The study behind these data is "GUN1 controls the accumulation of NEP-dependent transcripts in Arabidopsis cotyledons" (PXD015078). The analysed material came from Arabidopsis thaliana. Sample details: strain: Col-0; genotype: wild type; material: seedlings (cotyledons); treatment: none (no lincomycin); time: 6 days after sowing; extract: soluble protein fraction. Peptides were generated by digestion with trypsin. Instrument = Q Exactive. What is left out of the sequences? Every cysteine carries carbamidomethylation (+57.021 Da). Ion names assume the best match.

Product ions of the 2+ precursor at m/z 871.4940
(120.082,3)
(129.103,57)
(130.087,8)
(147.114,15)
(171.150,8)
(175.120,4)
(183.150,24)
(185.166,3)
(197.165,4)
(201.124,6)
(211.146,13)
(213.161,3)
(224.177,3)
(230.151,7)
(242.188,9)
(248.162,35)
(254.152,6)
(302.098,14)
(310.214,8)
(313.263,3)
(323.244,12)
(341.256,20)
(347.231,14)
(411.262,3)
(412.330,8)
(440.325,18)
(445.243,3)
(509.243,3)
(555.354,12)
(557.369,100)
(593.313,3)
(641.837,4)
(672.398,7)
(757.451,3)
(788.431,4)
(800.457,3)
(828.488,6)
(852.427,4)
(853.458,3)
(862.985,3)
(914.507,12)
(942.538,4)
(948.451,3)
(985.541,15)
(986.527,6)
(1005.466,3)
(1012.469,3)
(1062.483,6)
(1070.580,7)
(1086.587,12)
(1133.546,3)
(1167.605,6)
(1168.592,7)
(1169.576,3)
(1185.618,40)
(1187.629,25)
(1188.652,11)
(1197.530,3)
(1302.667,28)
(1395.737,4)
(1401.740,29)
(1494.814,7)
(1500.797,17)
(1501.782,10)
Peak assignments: 129.103 is y1-H2O | 130.087 is y1-NH3 | 147.114 is y1 | 183.150 is int PL-CO | 185.166 is int LV-CO | 201.124 is int VT | 211.146 is int PL | 213.161 is int LV | 224.177 is b2-H2O | 230.151 is y2-H2O | 242.188 is b2 | 248.162 is y2 | 310.214 is int PLV | 313.263 is a3 | 323.244 is b3-H2O | 341.256 is b3 | 347.231 is y3 | 411.262 is int PLVT | 412.330 is a4 | 440.325 is b4 | 555.354 is b5 | 557.369 is y5 | 593.313 is b11++ | 641.837 is b12++ | 672.398 is y6 | 757.451 is b7 | 800.457 is y7 | 828.488 is b8 | 862.985 is precursor-NH3++ | 914.507 is y8 | 942.538 is b9 | 985.541 is y9 | 1070.580 is b10 | 1086.587 is y10 | 1167.605 is b11-H2O | 1168.592 is b11-NH3 | 1185.618 is b11 | 1187.629 is y11 | 1302.667 is y12 | 1401.740 is y13 | 1494.814 is b14 | 1500.797 is y14
Ranking:
1. KLVVDTTANQDPLVTK, probability 99%
Formula: C76H132N20O26
Theoretical neutral mass: 1740.9622 Da
Precursor error: +6.5 ppm
Matched intensity: 85%
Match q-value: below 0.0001
Observed mass: 1740.973 Da